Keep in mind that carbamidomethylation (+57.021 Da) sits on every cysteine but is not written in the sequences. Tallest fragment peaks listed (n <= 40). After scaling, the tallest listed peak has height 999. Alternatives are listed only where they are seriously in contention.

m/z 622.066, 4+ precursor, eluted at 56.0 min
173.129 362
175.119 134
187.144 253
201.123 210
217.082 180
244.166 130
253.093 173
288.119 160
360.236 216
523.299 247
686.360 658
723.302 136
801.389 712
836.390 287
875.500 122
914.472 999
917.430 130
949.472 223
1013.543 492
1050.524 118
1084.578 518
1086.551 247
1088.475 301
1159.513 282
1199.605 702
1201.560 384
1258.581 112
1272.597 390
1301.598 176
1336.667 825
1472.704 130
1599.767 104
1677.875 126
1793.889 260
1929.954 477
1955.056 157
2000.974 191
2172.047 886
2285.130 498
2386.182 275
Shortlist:
* VTIGNAHDDLIHDAVLDYYGKR (99%)
Modifications: none
Chemical formula: C110H169N31O35
Theoretical neutral mass: 2484.2397 Da
Bond coverage: 15 of 21
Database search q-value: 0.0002
Source protein: Protein transport protein SEC13 (SEC13, Q5AEF2)
Protein's organism: Candida albicans
Residues the ladder does not order: G4-N5, H7-I11, G20-K21
Fragment annotation:
a2	173.129
y1	175.119
b2	201.123
int(HD)	253.093
y3	360.236
y4	523.299
y5	686.360
y6	801.389
y7	914.472
y8	1013.543
y9	1084.578
y10	1199.605
y11	1336.667
b14	1472.704
y16	1929.954
y17	2000.974
y19	2172.047
y20	2285.130
y21	2386.182

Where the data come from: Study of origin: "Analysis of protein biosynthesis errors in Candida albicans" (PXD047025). Taxon: Candida albicans. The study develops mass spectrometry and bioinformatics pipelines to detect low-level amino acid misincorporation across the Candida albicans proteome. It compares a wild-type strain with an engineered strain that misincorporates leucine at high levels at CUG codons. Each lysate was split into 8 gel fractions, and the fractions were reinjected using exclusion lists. The sample: strain: T0; genotype: wild type; material: cells; medium: YPD; time: exponential phase (OD 1.0-1.5). Protein cleavage by trypsin. Acquired on Q Exactive.